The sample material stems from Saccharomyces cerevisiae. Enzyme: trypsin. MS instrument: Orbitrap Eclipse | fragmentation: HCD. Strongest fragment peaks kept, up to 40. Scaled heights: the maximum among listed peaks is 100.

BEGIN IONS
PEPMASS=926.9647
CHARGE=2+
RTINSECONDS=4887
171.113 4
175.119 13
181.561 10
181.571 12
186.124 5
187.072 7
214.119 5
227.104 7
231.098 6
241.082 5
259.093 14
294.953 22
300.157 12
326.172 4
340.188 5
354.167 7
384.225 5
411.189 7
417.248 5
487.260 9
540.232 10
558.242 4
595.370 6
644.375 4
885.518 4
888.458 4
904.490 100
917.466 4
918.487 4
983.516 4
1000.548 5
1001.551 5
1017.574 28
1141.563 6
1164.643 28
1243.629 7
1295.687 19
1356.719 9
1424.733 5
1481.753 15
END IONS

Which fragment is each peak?
* 175.12 = y1
* 417.25 = y3
* 644.38 = y5
* 904.49 = y7
* 1017.57 = y8
* 1164.64 = y9
* 1295.69 = y10
* 1424.73 = y11
* 1481.75 = y12
* 259.09 = b2
* 558.24 = b5
* 1000.55 = y8-NH3
* 241.08 = b2-H2O
* 354.17 = b3-H2O
* 411.19 = b4-H2O
* 540.23 = b5-H2O
* 231.10 = a2
* 171.11 = LG internal
* 187.07 = GE internal
* 300.16 = ELG internal
* 1001.55 = y8-NH3 isotope

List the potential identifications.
{"EELGEMFLPYGK[Acetyl]LER": "very strong"}

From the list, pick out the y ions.
y1, y3, y5, y7, y8, y9, y10, y11 and y12.

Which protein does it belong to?
Multiple RNA-binding domain-containing protein 1 (MRD1, Q06106), residues 546 to 560.